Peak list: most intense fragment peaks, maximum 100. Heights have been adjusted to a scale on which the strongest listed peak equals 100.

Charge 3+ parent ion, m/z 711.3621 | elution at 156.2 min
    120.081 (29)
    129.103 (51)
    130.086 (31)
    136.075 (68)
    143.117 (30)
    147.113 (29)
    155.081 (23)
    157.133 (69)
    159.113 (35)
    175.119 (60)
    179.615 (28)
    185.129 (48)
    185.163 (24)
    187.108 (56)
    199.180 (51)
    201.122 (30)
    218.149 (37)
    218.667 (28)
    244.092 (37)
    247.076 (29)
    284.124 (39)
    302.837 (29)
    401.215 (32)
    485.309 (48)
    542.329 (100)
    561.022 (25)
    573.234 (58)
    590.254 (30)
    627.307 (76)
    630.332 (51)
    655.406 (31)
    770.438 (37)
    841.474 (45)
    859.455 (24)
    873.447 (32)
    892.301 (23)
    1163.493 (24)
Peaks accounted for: {"y1": 147.11, "y2": 218.15, "y5": 485.31, "y6": 542.33, "y7": 655.41, "y8": 770.44, "y9": 841.47, "b5": 590.25, "y1-H2O": 129.10, "y1-NH3": 130.09, "y2-NH3": 201.12, "b5-NH3": 573.23, "imm(F)": 120.08}
Sequences that fit:
1. QFENAVSVMDVAADIGPGLAK (0.90)
Modified residues: none; Molecular formula: C93H150N24O31S; Theoretical neutral mass: 2131.0620 Da; Mass error: +1.2 ppm; Share of listed intensity explained: 37%; Bonds covered: 8 of 20; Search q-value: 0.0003; From protein: Threonine--tRNA ligase (thrS, B4ETK6)

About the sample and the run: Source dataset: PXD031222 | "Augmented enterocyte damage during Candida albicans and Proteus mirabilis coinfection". Species listed for the study: Candida albicans and Proteus mirabilis HI4320. The digest was prepared with trypsin. Spectra from Q Exactive HF.